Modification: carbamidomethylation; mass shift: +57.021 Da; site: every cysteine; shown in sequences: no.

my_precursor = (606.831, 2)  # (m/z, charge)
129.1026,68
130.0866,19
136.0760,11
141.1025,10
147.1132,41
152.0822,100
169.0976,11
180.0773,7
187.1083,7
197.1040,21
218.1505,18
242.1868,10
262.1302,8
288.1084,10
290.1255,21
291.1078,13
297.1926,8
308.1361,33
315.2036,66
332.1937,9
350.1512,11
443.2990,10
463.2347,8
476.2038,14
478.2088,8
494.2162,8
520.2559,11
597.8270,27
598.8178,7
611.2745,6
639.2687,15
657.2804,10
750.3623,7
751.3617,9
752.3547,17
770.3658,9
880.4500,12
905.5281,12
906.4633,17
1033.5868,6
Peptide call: [Acetyl]-HQWYLKPAK
ID confidence: fairly confident, 90%
Mods: acetylation on the N-terminus
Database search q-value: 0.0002
Precursor neutral mass: 1211.647 Da
What each peak is: 129.1026 = y1-H2O | 130.0866 = y1-NH3 | 136.0760 = imm. Y | 141.1025 = internal-PA-CO | 147.1132 = y1 | 152.0822 = a1 | 169.0976 = internal-PA | 180.0773 = b1 | 218.1505 = y2 | 242.1868 = internal-LK | 290.1255 = b2-H2O | 291.1078 = b2-NH3 | 297.1926 = y3-H2O | 308.1361 = b2 | 315.2036 = y3 | 350.1512 = internal-WY | 443.2990 = y4 | 463.2347 = internal-WYL | 476.2038 = b3-H2O | 478.2088 = internal-QWY | 494.2162 = b3 | 597.8270 = precursor-H2O++ | 639.2687 = b4-H2O | 657.2804 = b4 | 752.3547 = b5-H2O | 770.3658 = b5 | 880.4500 = b6-H2O | 905.5281 = y7 | 1033.5868 = y8

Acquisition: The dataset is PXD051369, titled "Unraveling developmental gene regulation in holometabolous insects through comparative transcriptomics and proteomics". Organism of origin: Bombyx mori. Sample conditions: material: whole animal; time: pupa, day 3 post-pupation; stage: pupa. Proteins were proteolysed with trypsin. How were the spectra acquired? On Orbitrap Exploris 480, using HCD.